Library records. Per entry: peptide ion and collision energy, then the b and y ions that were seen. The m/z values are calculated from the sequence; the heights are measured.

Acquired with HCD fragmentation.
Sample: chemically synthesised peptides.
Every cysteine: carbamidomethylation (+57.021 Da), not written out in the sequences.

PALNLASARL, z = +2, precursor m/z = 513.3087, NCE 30
132.102: 22 [y1]
169.097: 100 [b2]
282.181: 30 [b3]
288.203: 5 [y2]
359.240: 6 [y3]
396.224: 29 [b4]
446.272: 26 [y4]
447.761: 5 [b9²⁺]
509.308: 17 [b5]
517.309: 86 [y5]
630.393: 40 [y6]
744.436: 85 [y7]
857.520: 83 [y8]
928.557: 52 [y9]

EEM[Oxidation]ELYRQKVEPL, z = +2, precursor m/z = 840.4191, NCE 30
132.102: 13 [y1]
229.155: 100 [y2]
259.092: 8 [b2]
358.197: 7 [y3]
406.128: 3 [b3]
535.170: 3 [b4]
661.824: 12 [b10²⁺]
711.376: 2 [y11²⁺]
726.345: 29 [b11²⁺]
774.872: 3 [b12²⁺]
775.898: 5 [y12²⁺]
869.520: 5 [y7]
967.419: 3 [b7]
1032.584: 7 [y8]
1095.478: 3 [b8]
1145.668: 3 [y9]
1223.573: 8 [b9]
1274.710: 3 [y10]
1322.641: 12 [b10]
1451.683: 22 [b11]

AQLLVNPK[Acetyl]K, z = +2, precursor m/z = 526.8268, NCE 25
147.113: 5 [y1]
200.103: 95 [b2]
313.187: 51 [b3]
314.195: 4 [y5²⁺]
317.218: 2 [y2]
414.271: 23 [y3]
426.271: 16 [b4]
427.279: 10 [y7²⁺]
491.308: 5 [y8²⁺]
525.340: 8 [b5]
528.314: 35 [y4]
627.382: 57 [y5]
639.382: 3 [b6]
740.466: 65 [y6]
853.551: 100 [y7]
906.541: 3 [b8]

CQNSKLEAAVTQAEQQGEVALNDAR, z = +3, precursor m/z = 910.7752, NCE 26
175.119: 13 [y1]
246.156: 28 [y2]
361.183: 14 [y3]
403.139: 8 [b3]
475.226: 47 [y4]
501.737: 13 [b9²⁺]
551.271: 22 [b10²⁺]
588.310: 30 [y5]
601.795: 21 [b11²⁺]
659.347: 76 [y6]
665.825: 14 [b12²⁺]
701.343: 37 [b13²⁺]
758.416: 38 [y7]
860.393: 25 [b7]
887.458: 31 [y8]
893.923: 13 [b16²⁺]
922.434: 10 [b17²⁺]
931.430: 21 [b8]
944.480: 100 [y9]
1002.467: 29 [b9]
1072.538: 54 [y10]
1101.536: 37 [b10]
1200.597: 36 [y11]
1202.583: 18 [b11]
1329.639: 30 [y12]
1330.642: 25 [b12]
1400.676: 19 [y13]
1401.679: 14 [b13]
1530.722: 13 [b14]
1629.783: 8 [y15]

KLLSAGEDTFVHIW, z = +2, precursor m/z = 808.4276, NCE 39
205.097: 68 [y1]
242.186: 43 [b2]
318.181: 50 [y2]
355.270: 50 [b3]
442.302: 14 [b4]
455.240: 100 [y3]
458.243: 14 [b9²⁺]
513.340: 21 [b5]
554.309: 14 [y4]
570.361: 11 [b6]
649.841: 4 [b12²⁺]
699.404: 18 [b7]
802.425: 7 [y6]
814.430: 25 [b8]
915.478: 43 [b9]
917.452: 11 [y7]
1062.547: 54 [b10]
1103.516: 7 [y9]
1161.615: 54 [b11]
1298.674: 7 [b12]
1374.669: 4 [y12]

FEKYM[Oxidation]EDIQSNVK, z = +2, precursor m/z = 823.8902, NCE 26
147.113: 13 [y1]
246.181: 4 [y2]
277.118: 15 [b2]
360.224: 4 [y3]
405.213: 15 [b3]
447.256: 18 [y4]
568.277: 22 [b4]
575.315: 14 [y5]
685.835: 100 [y11²⁺]
688.399: 18 [y6]
701.303: 3 [b11²⁺]
715.312: 11 [b5]
750.356: 18 [y12²⁺]
750.837: 21 [b12²⁺]
803.426: 14 [y7]
844.355: 5 [b6]
932.468: 22 [y8]
959.382: 13 [b7]
1072.466: 8 [b8]
1079.504: 31 [y9]
1200.524: 4 [b9]
1242.567: 48 [y10]
1370.662: 5 [y11]
1401.599: 3 [b11]
1500.667: 4 [b12]

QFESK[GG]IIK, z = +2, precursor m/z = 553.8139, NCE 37
147.113: 100 [y1]
260.197: 50 [y2]
276.134: 7 [b2]
373.281: 28 [y3]
405.177: 3 [b3]
615.419: 18 [y4]
702.451: 59 [y5]
831.493: 51 [y6]
960.515: 2 [b7]
978.562: 12 [y7]